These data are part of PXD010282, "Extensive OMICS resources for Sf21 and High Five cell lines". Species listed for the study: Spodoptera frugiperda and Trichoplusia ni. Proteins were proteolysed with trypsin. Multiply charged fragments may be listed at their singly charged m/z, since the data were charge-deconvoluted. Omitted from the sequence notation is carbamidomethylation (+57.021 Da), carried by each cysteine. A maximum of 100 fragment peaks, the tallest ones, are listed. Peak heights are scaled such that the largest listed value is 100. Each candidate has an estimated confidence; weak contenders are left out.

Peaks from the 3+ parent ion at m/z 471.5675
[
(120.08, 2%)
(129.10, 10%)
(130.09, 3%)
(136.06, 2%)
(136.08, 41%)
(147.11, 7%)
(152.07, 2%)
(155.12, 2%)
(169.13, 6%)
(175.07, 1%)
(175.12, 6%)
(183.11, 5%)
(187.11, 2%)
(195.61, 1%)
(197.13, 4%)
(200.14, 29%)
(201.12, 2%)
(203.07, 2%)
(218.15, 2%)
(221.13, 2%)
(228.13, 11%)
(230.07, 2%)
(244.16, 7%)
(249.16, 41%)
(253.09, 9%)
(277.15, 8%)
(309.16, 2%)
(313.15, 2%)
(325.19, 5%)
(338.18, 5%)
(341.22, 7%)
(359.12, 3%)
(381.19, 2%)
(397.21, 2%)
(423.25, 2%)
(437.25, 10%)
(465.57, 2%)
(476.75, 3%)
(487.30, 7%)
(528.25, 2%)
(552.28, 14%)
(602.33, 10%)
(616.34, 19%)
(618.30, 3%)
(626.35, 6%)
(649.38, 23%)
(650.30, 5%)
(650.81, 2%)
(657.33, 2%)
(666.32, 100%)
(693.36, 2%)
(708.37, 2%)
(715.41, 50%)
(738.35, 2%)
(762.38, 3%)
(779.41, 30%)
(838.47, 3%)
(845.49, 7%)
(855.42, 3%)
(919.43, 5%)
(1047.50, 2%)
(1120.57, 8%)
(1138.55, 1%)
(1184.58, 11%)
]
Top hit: LDHKFDLM(+15.99)YSK
Conf.: 0.99
Other possibilities: none
Monoisotopic mass: 1411.6806 Da
Precursor mass error: +0.1 ppm
Share of listed intensity explained: 20%
Backbone bonds with an ion: 7 of 10
Measured neutral mass: 1411.681 Da
Residues the ladder does not order: F5-D6, L7-M8, Y9-S10
Identified fragments: 120.08 = imm. F; 129.10 = y1-18; 130.09 = y1-17; 136.08 = imm. Y; 147.11 = y1; 201.12 = a2; 338.18 = a3; 397.21 = y3; 465.57 = precursor-18^3; 618.30 = y10-64^2; 650.30 = y10^2; 657.33 = y5; 738.35 = b6-18; 855.42 = y7-64; 919.43 = y7; 1047.50 = y8; 1120.57 = y9-64; 1184.58 = y9